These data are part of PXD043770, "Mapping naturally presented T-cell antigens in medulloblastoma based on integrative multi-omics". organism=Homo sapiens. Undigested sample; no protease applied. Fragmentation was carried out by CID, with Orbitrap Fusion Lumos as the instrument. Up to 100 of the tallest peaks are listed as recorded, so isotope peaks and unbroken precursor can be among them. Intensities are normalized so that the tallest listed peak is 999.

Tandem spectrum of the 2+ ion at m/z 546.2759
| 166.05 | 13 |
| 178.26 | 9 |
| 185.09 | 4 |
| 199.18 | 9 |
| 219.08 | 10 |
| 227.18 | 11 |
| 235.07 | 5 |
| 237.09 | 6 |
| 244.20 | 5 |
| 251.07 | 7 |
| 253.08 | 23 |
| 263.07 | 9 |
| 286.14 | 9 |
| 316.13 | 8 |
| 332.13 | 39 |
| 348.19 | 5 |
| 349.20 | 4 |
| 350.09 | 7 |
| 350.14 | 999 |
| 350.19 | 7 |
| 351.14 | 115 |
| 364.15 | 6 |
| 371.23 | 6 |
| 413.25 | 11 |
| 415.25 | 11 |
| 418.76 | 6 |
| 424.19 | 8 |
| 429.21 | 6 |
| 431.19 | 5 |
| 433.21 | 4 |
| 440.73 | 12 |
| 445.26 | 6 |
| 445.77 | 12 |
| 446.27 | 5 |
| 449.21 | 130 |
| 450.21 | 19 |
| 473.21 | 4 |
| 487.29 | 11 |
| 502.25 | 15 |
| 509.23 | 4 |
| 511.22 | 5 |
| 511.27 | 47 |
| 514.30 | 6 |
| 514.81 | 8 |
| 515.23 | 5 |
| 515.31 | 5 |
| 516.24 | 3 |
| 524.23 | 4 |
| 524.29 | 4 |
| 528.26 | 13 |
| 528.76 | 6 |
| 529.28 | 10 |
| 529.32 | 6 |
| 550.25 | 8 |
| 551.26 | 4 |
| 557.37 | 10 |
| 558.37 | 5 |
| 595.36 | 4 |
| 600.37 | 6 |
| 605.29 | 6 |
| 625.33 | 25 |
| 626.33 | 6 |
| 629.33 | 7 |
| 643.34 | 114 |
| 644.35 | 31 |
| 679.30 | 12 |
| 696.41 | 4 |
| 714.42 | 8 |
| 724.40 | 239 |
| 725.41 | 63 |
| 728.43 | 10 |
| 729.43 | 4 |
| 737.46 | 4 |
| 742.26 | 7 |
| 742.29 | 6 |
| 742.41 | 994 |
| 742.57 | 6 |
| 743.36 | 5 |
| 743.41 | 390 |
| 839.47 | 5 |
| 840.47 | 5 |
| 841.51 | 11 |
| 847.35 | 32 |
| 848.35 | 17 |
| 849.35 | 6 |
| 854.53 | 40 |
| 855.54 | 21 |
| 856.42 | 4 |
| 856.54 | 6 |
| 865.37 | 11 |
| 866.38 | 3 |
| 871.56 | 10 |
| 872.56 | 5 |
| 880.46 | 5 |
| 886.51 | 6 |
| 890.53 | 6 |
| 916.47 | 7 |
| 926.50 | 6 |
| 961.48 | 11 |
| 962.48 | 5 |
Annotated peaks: 166.05 -> y1; 253.08 -> y2; 350.14 -> y3; 449.21 -> y4; 550.25 -> y5; 679.30 -> y6; 865.37 -> y7; 227.18 -> b2; 413.25 -> b3; 643.34 -> b5; 742.41 -> b6; 839.47 -> b7; 926.50 -> b8; 235.07 -> y2-H2O; 286.14 -> y3-CH4SO; 332.13 -> y3-H2O; 431.19 -> y4-H2O; 524.29 -> b4-H2O; 625.33 -> b5-H2O; 724.40 -> b6-H2O; 199.18 -> a2; 714.42 -> a6; 185.09 -> internal PS; 316.13 -> internal WE; 429.21 -> internal LWE; 516.24 -> internal WETV; 351.14 -> y3 iso1; 450.21 -> y4 iso1; 551.26 -> y5 iso1; 626.33 -> b5-H2O iso1; 644.35 -> b5 iso1; 725.41 -> b6-H2O iso1; 743.41 -> b6 iso1; 840.47 -> b7 iso1; 866.38 -> y7 iso1
Top hit: ILWETVPSM(ox) (99%)
PTMs: oxidation on M9 | Monoisotopic mass: 1090.5369 Da | Error: +0.3 ppm | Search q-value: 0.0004 | Protein match: Fibronectin type III domain-containing protein 3B (FNDC3B, Q53EP0) | Protein positions: 1072-1080 | Species: Homo sapiens | Order taken from the database: none